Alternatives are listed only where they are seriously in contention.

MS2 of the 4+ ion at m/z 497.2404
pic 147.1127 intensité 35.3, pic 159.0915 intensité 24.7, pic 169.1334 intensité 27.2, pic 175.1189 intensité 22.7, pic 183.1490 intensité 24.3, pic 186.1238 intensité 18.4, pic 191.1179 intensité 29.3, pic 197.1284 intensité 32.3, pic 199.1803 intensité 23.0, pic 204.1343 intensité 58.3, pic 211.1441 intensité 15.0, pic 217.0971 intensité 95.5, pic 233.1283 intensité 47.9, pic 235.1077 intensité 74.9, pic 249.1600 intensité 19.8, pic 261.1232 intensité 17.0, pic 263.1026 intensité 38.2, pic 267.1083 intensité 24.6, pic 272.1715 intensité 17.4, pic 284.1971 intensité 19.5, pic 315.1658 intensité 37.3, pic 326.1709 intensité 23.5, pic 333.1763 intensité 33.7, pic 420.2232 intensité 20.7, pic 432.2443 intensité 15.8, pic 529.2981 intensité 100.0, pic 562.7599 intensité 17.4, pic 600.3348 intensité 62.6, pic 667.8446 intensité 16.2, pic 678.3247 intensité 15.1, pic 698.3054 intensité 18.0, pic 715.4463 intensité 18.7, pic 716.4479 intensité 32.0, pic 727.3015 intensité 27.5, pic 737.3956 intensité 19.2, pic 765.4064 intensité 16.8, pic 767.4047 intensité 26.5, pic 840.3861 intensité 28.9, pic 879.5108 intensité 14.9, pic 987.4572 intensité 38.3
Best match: FDPYEHEALFHAPVEGK (very high)
Modifications: none
Chemical formula: C93H128N22O27
Calculated mass: 1984.9319 Da
Error: +0.3 ppm
Taxon: Dicentrarchus labrax
Labelled peaks:
y1: 147.1127
y2-H2O: 186.1238
y2: 204.1343
a2: 235.1077
b2: 263.1026
y3-H2O: 315.1658
int(PVE): 326.1709
y3: 333.1763
y4: 432.2443
y5: 529.2981
y6: 600.3348
y12(2+): 667.8446
int(PYEHEA): 727.3015
y7: 737.3956

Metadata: Sample organism: Dicentrarchus labrax. Sample details: material: liver; time: 85 days of feeding. The enzyme used for digestion was trypsin. Instrument | Q Exactive.